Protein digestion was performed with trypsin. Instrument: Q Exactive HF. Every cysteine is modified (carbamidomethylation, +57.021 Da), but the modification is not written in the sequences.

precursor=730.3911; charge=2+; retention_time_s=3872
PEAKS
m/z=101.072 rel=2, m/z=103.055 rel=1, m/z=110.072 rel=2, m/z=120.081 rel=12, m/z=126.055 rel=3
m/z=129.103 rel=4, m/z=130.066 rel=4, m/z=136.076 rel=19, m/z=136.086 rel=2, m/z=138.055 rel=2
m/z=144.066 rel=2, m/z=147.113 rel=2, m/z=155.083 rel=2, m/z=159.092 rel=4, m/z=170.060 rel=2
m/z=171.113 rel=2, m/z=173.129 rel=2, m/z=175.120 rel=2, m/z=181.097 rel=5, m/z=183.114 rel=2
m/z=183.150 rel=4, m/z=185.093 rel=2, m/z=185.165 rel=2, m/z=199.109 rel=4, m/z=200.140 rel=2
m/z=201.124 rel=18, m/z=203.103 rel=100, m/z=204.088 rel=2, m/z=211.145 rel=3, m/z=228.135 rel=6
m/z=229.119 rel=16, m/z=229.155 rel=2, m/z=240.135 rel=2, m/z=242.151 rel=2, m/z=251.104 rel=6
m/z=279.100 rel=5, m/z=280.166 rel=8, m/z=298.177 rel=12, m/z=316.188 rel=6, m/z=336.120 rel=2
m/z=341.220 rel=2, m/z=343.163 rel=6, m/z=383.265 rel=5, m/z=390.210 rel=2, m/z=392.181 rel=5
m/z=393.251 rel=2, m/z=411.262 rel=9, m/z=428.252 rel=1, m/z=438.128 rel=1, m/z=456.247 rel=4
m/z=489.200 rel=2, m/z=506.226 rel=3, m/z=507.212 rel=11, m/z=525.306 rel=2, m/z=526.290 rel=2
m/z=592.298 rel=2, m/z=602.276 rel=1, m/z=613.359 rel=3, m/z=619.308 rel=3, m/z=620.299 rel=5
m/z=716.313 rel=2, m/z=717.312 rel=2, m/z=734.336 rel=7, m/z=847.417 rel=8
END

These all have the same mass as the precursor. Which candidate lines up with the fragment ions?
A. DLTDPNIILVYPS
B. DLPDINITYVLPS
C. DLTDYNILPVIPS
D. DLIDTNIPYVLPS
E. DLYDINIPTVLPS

Candidate E: DLYDINIPTVLPS. Matched fragment ions of the b and y series: 2 for A, 3 for B, 3 for C, 3 for D and 9 for E.

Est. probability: 0.99
Explained peaks: imm. Y at 136.076; int PT-28 at 171.113; int PT-18 at 181.097; int IP-28 at 183.150; y2-18 at 185.093; int PT at 199.109; int IN-28 at 200.140; a2 at 201.124; y2 at 203.103; int IP at 211.145; int IN at 228.135; b2 at 229.119; int YD-28 at 251.104; int YD at 279.100; y3-18 at 298.177; y3 at 316.188; int INI at 341.220; int DIN at 343.163; b3 at 392.181; int IPTV at 411.262; int DINI at 456.247; b4-18 at 489.200; int YDIN at 506.226; b4 at 507.212; a5 at 592.298; b5-18 at 602.276; y6 at 613.359; b5 at 620.299; b6-18 at 716.313; b6-17 at 717.312; b6 at 734.336; b7 at 847.417